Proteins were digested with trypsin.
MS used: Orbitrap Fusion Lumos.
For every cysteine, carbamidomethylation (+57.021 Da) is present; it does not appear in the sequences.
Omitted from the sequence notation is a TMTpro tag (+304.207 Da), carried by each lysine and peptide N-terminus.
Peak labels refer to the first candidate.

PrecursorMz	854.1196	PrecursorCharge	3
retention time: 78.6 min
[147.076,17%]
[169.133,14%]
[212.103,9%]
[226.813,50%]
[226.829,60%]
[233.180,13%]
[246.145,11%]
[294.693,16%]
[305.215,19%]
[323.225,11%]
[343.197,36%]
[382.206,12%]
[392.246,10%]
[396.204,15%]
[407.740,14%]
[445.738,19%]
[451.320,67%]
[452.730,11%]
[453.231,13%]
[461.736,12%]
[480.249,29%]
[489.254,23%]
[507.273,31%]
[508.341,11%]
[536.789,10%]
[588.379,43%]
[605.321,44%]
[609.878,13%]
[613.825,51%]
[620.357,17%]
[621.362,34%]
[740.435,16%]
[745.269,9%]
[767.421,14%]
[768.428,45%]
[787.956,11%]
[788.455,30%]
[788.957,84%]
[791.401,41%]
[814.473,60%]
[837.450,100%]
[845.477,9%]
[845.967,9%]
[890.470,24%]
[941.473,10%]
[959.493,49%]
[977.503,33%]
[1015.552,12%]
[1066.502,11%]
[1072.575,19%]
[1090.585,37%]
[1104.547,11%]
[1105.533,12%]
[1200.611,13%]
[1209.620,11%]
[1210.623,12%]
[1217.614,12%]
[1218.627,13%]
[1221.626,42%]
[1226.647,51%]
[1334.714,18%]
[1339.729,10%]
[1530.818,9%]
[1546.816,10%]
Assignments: 451.320 (y1 +K), 588.379 (y2 +H), 294.693 (y2++), 814.473 (y4 +PE), 407.740 (y4++), 1015.552 (y6 +SN), 1226.647 (y8 +PN), 613.825 (y8++), 1339.729 (y9 +I), 605.321 (b3 +QGD), 791.401 (b4 +W), 890.470 (b5 +V), 977.503 (b6 +S), 1090.585 (b7 +I), 1221.626 (b8 +M), 1334.714 (b9 +I), 1209.620 (y8-NH3), 959.493 (b6-H2O), 1072.575 (b7-H2O), 212.103 (internal PN), 305.215 (tag ion), 1210.623 (y8-NH3 iso1)
Candidate sequences:
* QGDWVSIMIPNSNPEHK (99%)
Molecular formula: C101[13C]14H180N26[15N]4O33S; Share of listed intensity explained: 43%; Bonds covered: 11 of 16; Stretches of unproven order: Q1-D3, P10-N11, S12-N13, P14-E15